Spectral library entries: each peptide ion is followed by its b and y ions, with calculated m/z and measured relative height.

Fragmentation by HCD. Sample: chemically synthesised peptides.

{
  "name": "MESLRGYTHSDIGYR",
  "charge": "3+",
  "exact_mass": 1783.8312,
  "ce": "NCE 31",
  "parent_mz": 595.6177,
  "mz": [175.119,261.090,338.182,348.122,395.204,419.200,424.206,469.724,474.730,508.288,538.253,581.769,584.773,617.308,623.315,639.283,662.823,674.329,695.825,710.347,719.365,724.335,762.881,805.867,827.403,837.392,847.406,938.440,1168.538],
  "rel": [1448,1842,263,263,2236,132,3288,263,658,6445,3288,1842,526,395,4079,3684,263,263,526,9999,658,921,6840,263,4868,1184,1448,3816,132],
  "annotation": ["y1","b2","y2","b3","y3","b7^2","y7^2","b8^2","y8^2","y4","b9^2","b10^2","y10^2","b5","y5","b11^2","y11^2","b6","b12^2","y6","y12^2","b13^2","y13^2","b14^2","y14^2","b7","y7","b8","y10"]
}

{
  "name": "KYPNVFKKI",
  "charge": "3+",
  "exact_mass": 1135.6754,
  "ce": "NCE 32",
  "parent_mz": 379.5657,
  "mz": [132.102,260.197,268.184,292.166,388.292,423.266,503.261,503.298,504.797,535.360,602.330,634.429,748.472],
  "rel": [3234,9999,588,2647,3822,4411,2353,588,294,3528,588,1176,1764],
  "annotation": ["y1","y2","y4^2","b2","y3","y7^2","b4","b8^2","y8^2","y4","b5","y5","y6"]
}

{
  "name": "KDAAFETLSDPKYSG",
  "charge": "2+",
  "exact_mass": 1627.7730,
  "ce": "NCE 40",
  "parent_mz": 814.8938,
  "mz": [163.071,244.129,315.166,326.135,386.203,454.230,533.272,551.282,662.314,763.362,876.446,1078.505],
  "rel": [2106,9999,6844,2631,4212,4212,4739,8952,2631,2631,1053,2106],
  "annotation": ["y2","b2","b3","y3","b4","y4","b5","y5","b6","b7","b8","b10"]
}

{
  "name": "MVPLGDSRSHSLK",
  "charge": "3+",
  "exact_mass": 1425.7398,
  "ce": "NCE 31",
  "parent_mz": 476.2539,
  "mz": [147.113,231.116,260.197,347.229,407.730,493.754,550.296,598.823,648.357,814.453,986.501,1099.585],
  "rel": [800,1300,300,300,2300,1899,2300,9999,300,500,800,300],
  "annotation": ["y1","b2","y2","y3","y7^2","y9^2","y10^2","y11^2","y12^2","y7","y9","y10"]
}

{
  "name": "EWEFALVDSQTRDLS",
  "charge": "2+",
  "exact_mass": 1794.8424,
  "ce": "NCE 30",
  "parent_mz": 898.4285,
  "mz": [219.134,316.129,445.172,490.262,591.310,592.240,663.277,719.368,776.361,806.400,875.430,921.427,1020.496,1133.580,1204.617,1351.685,1462.696,1480.728],
  "rel": [200,3501,3701,700,1500,500,1999,900,1800,5698,700,9599,9999,7900,5800,3798,300,2300],
  "annotation": ["y2","b2","b3","y4","y5","b4","b5","y6","b6","y7","b7","y8","y9","y10","y11","y12","b12","y13"]
}

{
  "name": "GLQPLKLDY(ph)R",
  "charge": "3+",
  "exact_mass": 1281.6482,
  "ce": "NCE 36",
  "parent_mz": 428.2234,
  "mz": [171.113,175.119,387.681,418.149,444.223,492.749,533.176,646.260,774.355,887.439],
  "rel": [1400,1999,1800,9999,600,600,3798,6000,3999,2300],
  "annotation": ["b2","y1","y5^2","y2","y6^2","y7^2","y3","y4","y5","y6"]
}

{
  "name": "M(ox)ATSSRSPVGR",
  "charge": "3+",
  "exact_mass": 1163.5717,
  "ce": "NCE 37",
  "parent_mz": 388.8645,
  "mz": [175.119,214.634,219.080,232.140,331.209,379.717,423.233,428.262,473.757,509.275,515.294],
  "rel": [9999,700,700,2800,1500,1999,5000,5297,3701,2300,5200],
  "annotation": ["y1","y4^2","b2","y2","y3","y7^2","y8^2","y4","y9^2","y10^2","y5"]
}

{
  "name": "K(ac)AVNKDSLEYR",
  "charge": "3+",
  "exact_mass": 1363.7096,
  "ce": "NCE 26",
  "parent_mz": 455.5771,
  "mz": [171.113,175.119,228.134,242.150,290.658,334.174,338.182,341.218,349.695,393.211,455.261,455.735,467.225,512.757,562.291,580.309,597.809,667.341,698.383,782.368,785.415,910.463,1024.506],
  "rel": [400,800,800,3999,600,200,3501,1999,3200,1999,5097,3798,8598,5200,8900,4099,9999,6201,600,5600,1899,1500,700],
  "annotation": ["b3^2","y1","b4^2","b2","y4^2","y5^2","y2","b3","b6^2","b7^2","b4","y7^2","y3","y8^2","y9^2","y4","y10^2","y5","b6","y6","b7","y7","y8"]
}

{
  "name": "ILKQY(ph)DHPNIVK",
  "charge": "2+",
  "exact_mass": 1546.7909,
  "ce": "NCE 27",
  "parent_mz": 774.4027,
  "mz": [147.113,227.175,246.181,355.270,359.265,473.308,483.329,570.361,595.274,597.271,651.816,661.319,701.350,707.420,717.861,726.359,822.447,841.386,978.444,1065.476,1075.497,1189.540,1193.535,1302.624,1321.630,1401.693],
  "rel": [500,700,1100,400,300,400,1000,3300,1400,400,2900,9999,4899,3200,3000,400,500,2500,2500,1400,200,400,1899,700,900,300],
  "annotation": ["y1","b2","y2","b3","y3","y4","b4","y5","b9^2","y9^2","b10^2","y10^2","b11^2","y6","y11^2","b5","y7","b6","b7","y8","b8","b9","y9","b10","y10","b11"]
}

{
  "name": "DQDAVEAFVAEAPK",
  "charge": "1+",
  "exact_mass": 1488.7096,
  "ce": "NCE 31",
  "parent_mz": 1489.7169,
  "mz": [244.093,244.166,315.203,359.120,430.157,444.245,515.282,529.225,614.351,658.268,729.305,761.419,832.456,876.373,961.499,975.442,1046.479,1060.567,1131.604,1175.521,1374.690],
  "rel": [1899,5497,3401,3200,7201,2400,7997,6298,4699,5400,9999,3601,3401,9999,2099,6201,3501,1000,1899,1500,900],
  "annotation": ["b2","y2","y3","b3","b4","y4","y5","b5","y6","b6","b7","y7","y8","b8","y9","b9","b10","y10","y11","b11","y13"]
}